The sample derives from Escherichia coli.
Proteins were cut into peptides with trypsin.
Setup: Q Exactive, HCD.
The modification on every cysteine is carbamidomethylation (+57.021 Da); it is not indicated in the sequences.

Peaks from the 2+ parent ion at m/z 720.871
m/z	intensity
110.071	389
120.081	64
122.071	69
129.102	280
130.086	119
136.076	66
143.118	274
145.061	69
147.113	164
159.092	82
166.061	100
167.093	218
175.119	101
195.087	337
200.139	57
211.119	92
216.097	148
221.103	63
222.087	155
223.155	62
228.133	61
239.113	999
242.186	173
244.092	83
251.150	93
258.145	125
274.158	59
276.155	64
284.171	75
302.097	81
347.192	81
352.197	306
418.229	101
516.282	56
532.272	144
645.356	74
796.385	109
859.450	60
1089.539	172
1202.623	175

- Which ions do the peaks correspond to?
  Imm-H: 110.071
y1-H2O: 129.102
y1-NH3: 130.086
y1: 147.113
int IN-CO: 200.139
a2: 211.119
b2-H2O: 221.103
int HL-CO: 223.155
int IN: 228.133
b2: 239.113
int HL: 251.150
y2-H2O: 258.145
y2: 276.155
y3: 347.192
b3: 352.197
y4: 418.229
y5: 532.272
y6: 645.356
b7: 796.385
y8: 859.450
y10: 1089.539
y11: 1202.623

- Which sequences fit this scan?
  THLTEDVINAAEK [firm]